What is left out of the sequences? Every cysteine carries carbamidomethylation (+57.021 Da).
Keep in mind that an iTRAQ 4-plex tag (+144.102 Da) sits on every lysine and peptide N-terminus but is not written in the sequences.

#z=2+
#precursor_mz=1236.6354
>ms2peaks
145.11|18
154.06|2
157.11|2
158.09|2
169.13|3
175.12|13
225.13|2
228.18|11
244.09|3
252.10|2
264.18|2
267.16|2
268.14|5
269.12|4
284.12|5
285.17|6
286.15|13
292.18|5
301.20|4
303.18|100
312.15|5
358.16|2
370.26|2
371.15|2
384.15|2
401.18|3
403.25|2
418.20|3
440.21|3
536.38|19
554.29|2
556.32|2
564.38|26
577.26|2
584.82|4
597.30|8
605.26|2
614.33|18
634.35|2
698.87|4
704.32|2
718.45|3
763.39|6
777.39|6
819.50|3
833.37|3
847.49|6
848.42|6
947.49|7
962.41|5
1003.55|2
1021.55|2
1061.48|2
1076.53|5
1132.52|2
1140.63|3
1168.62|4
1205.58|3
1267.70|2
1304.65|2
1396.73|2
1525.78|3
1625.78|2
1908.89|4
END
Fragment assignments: 175.12 is y1 +R | 303.18 is y2 +Q | 418.20 is y3 +D | 614.33 is y5 +PV | 777.39 is y6 +Y | 848.42 is y7 +A | 947.49 is y8 +V | 1076.53 is y9 +E | 1205.58 is y10 +E | 1304.65 is y11 +V | 1625.78 is y14 +SSF | 1908.89 is y17 +PGE | 292.18 is b1 +F | 564.38 is b2 +K | 718.45 is b4 +PG | 847.49 is b5 +E | 1021.55 is b7 +SS | 1168.62 is b8 +F | 1267.70 is b9 +V | 634.35 is b9++ | 1396.73 is b10 +E | 698.87 is b10++ | 1525.78 is b11 +E | 763.39 is b11++ | 157.11 is y1-H2O | 158.09 is y1-NH3 | 285.17 is y2-H2O | 286.15 is y2-NH3 | 401.18 is y3-NH3 | 597.30 is y5-NH3 | 1003.55 is b7-H2O | 264.18 is a1 | 536.38 is a2 | 819.50 is a5 | 1140.63 is a8 | 244.09 is DQ internal | 284.12 is PGE internal | 312.15 is PVD internal | 358.16 is VEE internal | 370.26 is KP internal | 371.15 is PGES internal | 440.21 is PVDQ internal | 556.32 is KPGE internal | 605.26 is PGESSF internal | 145.11 is whole tag
Candidates:
1) FKPGESSFVEEVAYPVDQR (firm, 99%)
Intensity explained: 85%
Source protein: A-kinase anchor protein 3 (Akap3, O88987)
Position in protein: 61-79
Measured neutral mass: 2471.256 Da
Residues the ladder does not order: P3-G4, P15-V16

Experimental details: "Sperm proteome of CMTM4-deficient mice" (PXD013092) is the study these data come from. Sample organism: Mus musculus. The sample: material: sperm; itraq mix: Cmtm4 knockout and wild type. Protease used: trypsin. Data acquired on Q Exactive.